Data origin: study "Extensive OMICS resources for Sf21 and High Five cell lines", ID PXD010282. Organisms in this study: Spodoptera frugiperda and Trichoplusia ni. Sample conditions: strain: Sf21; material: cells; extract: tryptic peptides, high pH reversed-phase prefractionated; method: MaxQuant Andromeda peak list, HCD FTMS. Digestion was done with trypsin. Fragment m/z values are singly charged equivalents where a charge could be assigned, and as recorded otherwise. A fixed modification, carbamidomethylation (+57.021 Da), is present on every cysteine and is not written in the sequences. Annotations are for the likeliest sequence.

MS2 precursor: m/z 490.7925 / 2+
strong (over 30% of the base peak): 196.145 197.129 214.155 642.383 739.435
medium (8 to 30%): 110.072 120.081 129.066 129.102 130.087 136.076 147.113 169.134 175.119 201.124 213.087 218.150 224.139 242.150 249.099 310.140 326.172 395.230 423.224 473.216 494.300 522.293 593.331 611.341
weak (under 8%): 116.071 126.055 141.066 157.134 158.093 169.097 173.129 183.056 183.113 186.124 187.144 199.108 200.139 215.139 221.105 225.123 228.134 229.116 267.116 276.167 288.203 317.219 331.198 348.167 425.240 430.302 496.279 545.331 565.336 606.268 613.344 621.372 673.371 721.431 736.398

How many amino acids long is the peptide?
The peptide has 9 residues.

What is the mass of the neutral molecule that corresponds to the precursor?
979.570 Da [(m/z − 1.00728) × 2].

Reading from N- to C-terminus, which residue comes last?
Lysine, written K.

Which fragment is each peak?
147.113: y1 +K, 218.150: y2 +A, 317.219: y3 +V, 430.302: y4 +I, 545.331: y5 +D, 642.383: y6 +P, 739.435: y7 +P, 242.150: b2 +QI, 129.102: y1-H2O, 130.087: y1-NH3, 200.139: y2-H2O, 201.124: y2-NH3, 721.431: y7-H2O, 224.139: b2-H2O, 225.123: b2-NH3, 214.155: a2, 310.140: internal-PPD, 326.172: internal-PDI, 423.224: internal-IPPD, 425.240: internal-PDIV, 496.279: internal-PDIVA, 522.293: internal-PPDIV, 593.331: internal-PPDIVA

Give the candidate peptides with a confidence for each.
QIPPDIVAK (fairly confident); or QLPPDIVAK (doubtful)

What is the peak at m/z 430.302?
m/z 430.302 = y4; the last 4 residues (IVAK), charge 1+.

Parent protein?
RNA helicase (LOC118277106, A0A9R0EQ90, Spodoptera frugiperda), residues 544 to 552 (not unique: other genes encoding it, 3).